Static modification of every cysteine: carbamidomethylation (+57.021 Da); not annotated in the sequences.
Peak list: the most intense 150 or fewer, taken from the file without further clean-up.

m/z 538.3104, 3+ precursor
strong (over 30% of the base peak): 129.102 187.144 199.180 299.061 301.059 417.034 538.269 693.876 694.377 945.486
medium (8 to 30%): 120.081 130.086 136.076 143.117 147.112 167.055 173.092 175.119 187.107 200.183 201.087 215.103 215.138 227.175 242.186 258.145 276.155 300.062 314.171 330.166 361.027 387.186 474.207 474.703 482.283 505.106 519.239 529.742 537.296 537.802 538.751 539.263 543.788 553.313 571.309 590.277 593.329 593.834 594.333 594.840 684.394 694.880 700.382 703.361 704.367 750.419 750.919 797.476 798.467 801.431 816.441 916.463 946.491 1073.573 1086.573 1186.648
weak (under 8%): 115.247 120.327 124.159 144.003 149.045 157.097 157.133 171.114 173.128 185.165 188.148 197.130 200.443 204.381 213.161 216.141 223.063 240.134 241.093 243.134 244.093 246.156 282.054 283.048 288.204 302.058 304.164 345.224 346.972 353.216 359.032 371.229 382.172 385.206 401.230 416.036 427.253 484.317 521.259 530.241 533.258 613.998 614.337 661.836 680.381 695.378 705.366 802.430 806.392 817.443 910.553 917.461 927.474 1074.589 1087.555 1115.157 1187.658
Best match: LIAELKEILANEEK
Reliability: 0.99
Modifications: none; Matched intensity: 38%; Source protein: DNA gyrase subunit A (gyrA, A0ABM5M3A3); Protein's organism: Bacillus atrophaeus; Measured neutral mass: 1611.909 Da
Interpreted peaks: y1-H2O 129.10; y1-NH3 130.09; y1 147.11; a2 199.18; a2 iso1 200.18; b2 227.18; y2-H2O 258.15; y2 276.16; internal IAE 314.17; internal ELK-H2O 353.22; internal ELK 371.23; y3-H2O 387.19; b4 427.25; y4 519.24; y5 590.28; y10 2+ 593.83; y10 2+ iso1 594.33; y12 2+ 693.88; y12 2+ iso1 694.38; y12 2+ iso2 694.88; y12 2+ iso3 695.38; y6 703.36; y6 iso1 704.37; y6 iso2 705.37; y13 2+ 750.42; y13 2+ iso1 750.92; b7 797.48; y7 816.44; y7 iso1 817.44; b8 910.55; y8-H2O 927.47; y8 945.49; y8 iso1 946.49; y9 1073.57
Probable co-eluting peptide: TLDVVGLDTFAHVAR (3+, m/z 538.63): y1 175.12; b2 215.14; y2 246.16; b3 330.17; y3 345.22; y4 482.28; y7 801.43; y8 916.46; y10 1086.57

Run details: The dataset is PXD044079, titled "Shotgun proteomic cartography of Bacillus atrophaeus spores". The material is from Bacillus atrophaeus ATCC 9372. Recorded for this sample: strain: ATCC 9372; material: spores; extract: SDS-PAGE single band, trypsin digest. Proteolysis: trypsin. What were the spectra measured on? Q Exactive HF.